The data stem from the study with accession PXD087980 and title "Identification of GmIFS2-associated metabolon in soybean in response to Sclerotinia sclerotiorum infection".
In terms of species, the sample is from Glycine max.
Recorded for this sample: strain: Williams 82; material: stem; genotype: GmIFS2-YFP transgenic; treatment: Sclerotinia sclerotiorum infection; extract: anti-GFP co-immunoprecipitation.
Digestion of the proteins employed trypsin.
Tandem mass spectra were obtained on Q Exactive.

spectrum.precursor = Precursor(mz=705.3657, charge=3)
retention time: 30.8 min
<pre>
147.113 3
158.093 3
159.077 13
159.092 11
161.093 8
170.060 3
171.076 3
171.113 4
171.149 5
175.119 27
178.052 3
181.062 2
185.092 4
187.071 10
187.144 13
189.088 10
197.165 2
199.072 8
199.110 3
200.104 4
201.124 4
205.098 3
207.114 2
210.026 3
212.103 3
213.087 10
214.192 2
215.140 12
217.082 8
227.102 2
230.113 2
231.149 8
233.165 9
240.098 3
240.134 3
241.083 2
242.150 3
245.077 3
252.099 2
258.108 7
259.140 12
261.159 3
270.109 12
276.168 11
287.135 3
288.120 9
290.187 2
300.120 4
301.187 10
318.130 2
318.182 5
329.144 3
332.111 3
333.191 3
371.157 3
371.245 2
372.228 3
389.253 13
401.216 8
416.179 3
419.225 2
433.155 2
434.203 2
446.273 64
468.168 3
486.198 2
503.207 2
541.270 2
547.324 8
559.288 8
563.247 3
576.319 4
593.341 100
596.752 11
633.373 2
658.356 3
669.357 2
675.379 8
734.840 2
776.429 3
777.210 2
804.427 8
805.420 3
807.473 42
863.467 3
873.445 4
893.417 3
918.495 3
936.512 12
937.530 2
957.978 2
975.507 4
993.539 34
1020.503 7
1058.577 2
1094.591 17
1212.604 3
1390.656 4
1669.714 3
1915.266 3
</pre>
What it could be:
#1 KIFSAQESETGETLFGLTR | near certain
Modifications: none | Precursor error: +2.9 ppm | Explained intensity: 74% | Backbone bonds with an ion: 12 of 18 | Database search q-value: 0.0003 | From protein: Inositol methyltransferase (LOC100812768, G9I8U0) | Protein positions: 94-112 | Observed mass: 2113.075 Da | Order not shown by the fragments: K1-F3, S4-A5, S8-E9, T13-L14, G16-L17
Matched peaks:
y1	175.119
y2	276.168
y4	446.273
y5	593.341
y7	807.473
y8	936.512
y9	993.539
y10	1094.591
b3	389.253
b5	547.324
b6	675.379
b7	804.427
b9	1020.503
y1-NH3	158.093
y2-NH3	259.140
y5-NH3	576.319
y8-H2O	918.495
b3-H2O	371.245
b3-NH3	372.228
b6-NH3	658.356
b8-H2O	873.445
b13-H2O	1390.656
a2	214.192
a7	776.429
internal SA	159.077
internal GL	171.113
internal GE	187.071
internal TL-CO	187.144
internal ES-CO	189.088
internal ES-H2O	199.072
internal AQ	200.104
internal FG	205.098
internal TL	215.140
internal ES	217.082
internal QE-CO	230.113
internal IF-CO	233.165
internal QE-H2O	240.098
internal QE	258.108
internal IF	261.159
internal ETG-H2O	270.109
internal SAQ	287.135
internal ETG	288.120
internal SET-H2O	300.120
internal SET	318.130
internal LFG	318.182
internal AQE	329.144
internal SAQE	416.179
internal FSAQ	434.203